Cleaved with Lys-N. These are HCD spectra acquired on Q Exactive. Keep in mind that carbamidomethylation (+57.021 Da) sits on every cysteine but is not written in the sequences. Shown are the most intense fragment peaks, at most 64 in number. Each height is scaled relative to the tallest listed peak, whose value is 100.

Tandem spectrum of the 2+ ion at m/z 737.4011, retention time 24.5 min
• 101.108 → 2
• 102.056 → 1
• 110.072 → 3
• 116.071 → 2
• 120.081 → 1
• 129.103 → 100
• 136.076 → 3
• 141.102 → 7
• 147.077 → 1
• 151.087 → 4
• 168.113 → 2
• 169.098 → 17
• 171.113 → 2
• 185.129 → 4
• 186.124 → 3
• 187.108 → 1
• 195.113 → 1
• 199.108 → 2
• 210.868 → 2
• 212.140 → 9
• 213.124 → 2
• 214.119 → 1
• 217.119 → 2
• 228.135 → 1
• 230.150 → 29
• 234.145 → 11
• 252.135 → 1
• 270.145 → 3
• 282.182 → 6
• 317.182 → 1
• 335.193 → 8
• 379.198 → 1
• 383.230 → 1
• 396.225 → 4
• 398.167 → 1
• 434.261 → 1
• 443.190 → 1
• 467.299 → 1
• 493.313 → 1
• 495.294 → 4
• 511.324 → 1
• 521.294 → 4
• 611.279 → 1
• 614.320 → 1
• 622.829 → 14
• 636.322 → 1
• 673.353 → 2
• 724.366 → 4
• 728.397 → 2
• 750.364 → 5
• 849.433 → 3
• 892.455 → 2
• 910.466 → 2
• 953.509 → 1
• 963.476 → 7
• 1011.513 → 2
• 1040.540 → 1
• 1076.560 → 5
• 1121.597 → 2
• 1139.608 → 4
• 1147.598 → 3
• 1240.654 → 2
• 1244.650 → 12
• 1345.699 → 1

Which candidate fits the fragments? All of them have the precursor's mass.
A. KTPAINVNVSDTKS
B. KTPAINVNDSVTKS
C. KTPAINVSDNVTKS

B fits best. Matching b and y ions: 16 for A, 20 for B and 17 for C.

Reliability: 99%
Assignments: 234.145 (y(2)) | 335.193 (y(3)) | 434.261 (y(4)) | 521.294 (y(5)) | 636.322 (y(6)) | 750.364 (y(7)) | 849.433 (y(8)) | 963.476 (y(9)) | 1076.560 (y(10)) | 1147.598 (y(11)) | 1244.650 (y(12)) | 622.829 (y(12)++) | 1345.699 (y(13)) | 673.353 (y(13)++) | 230.150 (b(2)) | 511.324 (b(5)) | 953.509 (b(9)) | 1040.540 (b(10)) | 1139.608 (b(11)) | 1240.654 (b(12)) | 217.119 (y(2)-NH3) | 317.182 (y(3)-H2O) | 614.320 (y(12)-NH3++) | 212.140 (b(2)-H2O) | 213.124 (b(2)-NH3) | 493.313 (b(5)-H2O) | 1121.597 (b(11)-H2O) | 101.108 (a(1)) | 728.397 (precursor-H2O++) | 141.102 (int. PA-CO) | 169.098 (int. PA) | 171.113 (int. TP-CO) | 185.129 (int. AI) | 186.124 (int. NV-CO) | 187.108 (int. SV) | 199.108 (int. TP) | 214.119 (int. NV) | 228.135 (int. IN) | 252.135 (int. TPA-H2O) | 270.145 (int. TPA) | 282.182 (int. PAI) | 383.230 (int. TPAI) | 396.225 (int. PAIN) | 443.190 (int. NVND) | 495.294 (int. PAINV)